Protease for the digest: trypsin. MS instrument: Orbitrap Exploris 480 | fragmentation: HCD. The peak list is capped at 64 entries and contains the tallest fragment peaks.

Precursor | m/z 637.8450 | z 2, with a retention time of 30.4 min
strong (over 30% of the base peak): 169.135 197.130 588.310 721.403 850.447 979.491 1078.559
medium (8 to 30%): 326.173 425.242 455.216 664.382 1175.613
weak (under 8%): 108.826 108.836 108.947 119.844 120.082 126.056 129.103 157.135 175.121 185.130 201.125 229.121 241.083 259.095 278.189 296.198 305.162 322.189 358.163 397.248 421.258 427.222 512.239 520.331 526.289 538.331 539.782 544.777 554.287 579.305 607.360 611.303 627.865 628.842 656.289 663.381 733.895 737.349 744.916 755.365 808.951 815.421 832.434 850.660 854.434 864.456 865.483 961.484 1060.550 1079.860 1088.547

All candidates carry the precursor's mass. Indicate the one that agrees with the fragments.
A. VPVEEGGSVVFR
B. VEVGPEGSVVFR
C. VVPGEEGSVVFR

Answer: A (VPVEEGGSVVFR). Matching b and y ions: 20 for A, 12 for B and 13 for C.

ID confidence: 0.99
Interpreted peaks: {"120.082": "imm F", "169.135": "a2", "175.121": "y1", "197.130": "b2", "201.125": "int VE-CO", "229.121": "int VE", "241.083": "int EE-H2O", "259.095": "int EE", "278.189": "b3-H2O", "296.198": "b3", "305.162": "y2-NH3", "322.189": "y2", "326.173": "int PVE", "358.163": "int VEE", "397.248": "a4", "421.258": "y3", "425.242": "b4", "455.216": "int PVEE", "512.239": "int PVEEG", "520.331": "y4", "526.289": "a5", "539.782": "y10(2+)", "554.287": "b5", "579.305": "y11-H2O(2+)", "588.310": "y11(2+)", "607.360": "y5", "611.303": "b6", "628.842": "precursor-H2O(2+)", "664.382": "y6", "721.403": "y7", "737.349": "b8-H2O", "755.365": "b8", "832.434": "y8-H2O", "850.447": "y8", "854.434": "b9", "961.484": "y9-H2O", "979.491": "y9", "1060.550": "y10-H2O", "1078.559": "y10", "1175.613": "y11"}